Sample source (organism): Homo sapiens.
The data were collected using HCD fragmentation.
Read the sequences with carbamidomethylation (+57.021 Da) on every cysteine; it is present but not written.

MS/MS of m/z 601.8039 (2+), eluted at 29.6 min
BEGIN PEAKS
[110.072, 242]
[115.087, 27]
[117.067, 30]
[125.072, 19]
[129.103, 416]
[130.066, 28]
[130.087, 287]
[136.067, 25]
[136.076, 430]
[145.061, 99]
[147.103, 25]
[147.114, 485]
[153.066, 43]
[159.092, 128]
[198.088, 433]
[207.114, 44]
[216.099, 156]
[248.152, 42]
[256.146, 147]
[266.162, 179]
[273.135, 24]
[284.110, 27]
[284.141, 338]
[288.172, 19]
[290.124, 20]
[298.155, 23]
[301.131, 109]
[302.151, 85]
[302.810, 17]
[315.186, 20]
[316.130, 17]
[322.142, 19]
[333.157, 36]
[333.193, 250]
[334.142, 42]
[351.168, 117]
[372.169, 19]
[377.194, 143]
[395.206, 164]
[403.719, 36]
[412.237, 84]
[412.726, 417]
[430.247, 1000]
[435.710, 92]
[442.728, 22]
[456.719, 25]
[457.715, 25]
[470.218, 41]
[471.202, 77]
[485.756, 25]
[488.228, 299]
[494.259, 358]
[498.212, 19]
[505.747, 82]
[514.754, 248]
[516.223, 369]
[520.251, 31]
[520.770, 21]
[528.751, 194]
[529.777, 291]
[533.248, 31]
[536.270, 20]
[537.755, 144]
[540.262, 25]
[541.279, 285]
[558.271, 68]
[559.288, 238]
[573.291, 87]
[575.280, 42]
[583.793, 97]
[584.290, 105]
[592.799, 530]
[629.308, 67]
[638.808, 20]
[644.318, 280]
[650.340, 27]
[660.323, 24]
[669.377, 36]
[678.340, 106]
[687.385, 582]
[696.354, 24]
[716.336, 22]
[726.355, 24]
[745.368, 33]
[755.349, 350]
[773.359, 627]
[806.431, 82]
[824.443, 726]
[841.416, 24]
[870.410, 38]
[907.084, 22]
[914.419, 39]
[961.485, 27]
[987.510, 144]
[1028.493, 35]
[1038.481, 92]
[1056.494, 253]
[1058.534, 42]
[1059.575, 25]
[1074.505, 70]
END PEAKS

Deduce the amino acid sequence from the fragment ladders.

Precursor neutral mass is 1201.593 Da (m/z 601.8039, charge state 2+).

The y-ion series, read from the C-terminus, with a start of 19.018 (water plus a proton):
y1 147.114: +128.096 = K
y2 333.193: +186.079 = W
y3 430.247: +97.054 = P
y4 559.288: +129.041 = E
y5 687.385: +128.097 = K
y6 824.443: +137.058 = H
y7 987.510: +163.067 = Y
Between the last y ion and the whole peptide (MH+): 215.09 = tentatively N + T, or Q + S, order unknown

From a start of one proton (1.007), the b ions read from the N-terminal end:
b2 145.061: +144.054 = tentatively G + S, order unknown
b3 216.099: +71.038 = A
b5 516.223: +300.124 = tentatively H + Y, or N + W, order unknown
b6 644.318: +128.095 = K
b7 773.359: +129.041 = E
b8 870.410: +97.051 = P
b9 1056.494: +186.084 = W
Last b ion to whole peptide (MH+, less water): 128.10 = K

Sequence with mass gaps: [gap 144.054]AYHKEPWK.

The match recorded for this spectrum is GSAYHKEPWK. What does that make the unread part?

144.054: GS, 144.053 by calculation
Whole peptide: calculated 1201.588 Da, measured 1201.593.

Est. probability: 0.99
Assigned peaks: {"imm(H)": 110.072, "a2": 117.067, "y1-H2O": 129.103, "y1-NH3": 130.087, "imm(Y)": 136.076, "b2": 145.061, "y1": 147.114, "imm(W)": 159.092, "b3-H2O": 198.088, "b3": 216.099, "int PW-CO": 256.146, "int HK": 266.162, "int YH-CO": 273.135, "int PW": 284.141, "int YH": 301.131, "y2-H2O": 315.186, "int SAY": 322.142, "y2": 333.193, "int AYH": 372.169, "int HKE-H2O": 377.194, "int HKE": 395.206, "y6-H2O++": 403.719, "y3-H2O": 412.237, "y6++": 412.726, "y3": 430.247, "b8++": 435.710, "a5": 488.228, "y7++": 494.259, "b5-H2O": 498.212, "b5": 516.223, "y8-H2O++": 520.770, "b9++": 528.751, "y8++": 529.777, "y4-H2O": 541.279, "int YHKE": 558.271, "y4": 559.288, "y9++": 573.291, "precursor-H2O++": 592.799, "b6": 644.318, "y5-H2O": 669.377, "y5": 687.385, "a7": 745.368, "b7-H2O": 755.349, "b7": 773.359, "y6-H2O": 806.431, "y6": 824.443, "b8": 870.410, "y7": 987.510, "a9": 1028.493, "b9-H2O": 1038.481, "b9": 1056.494}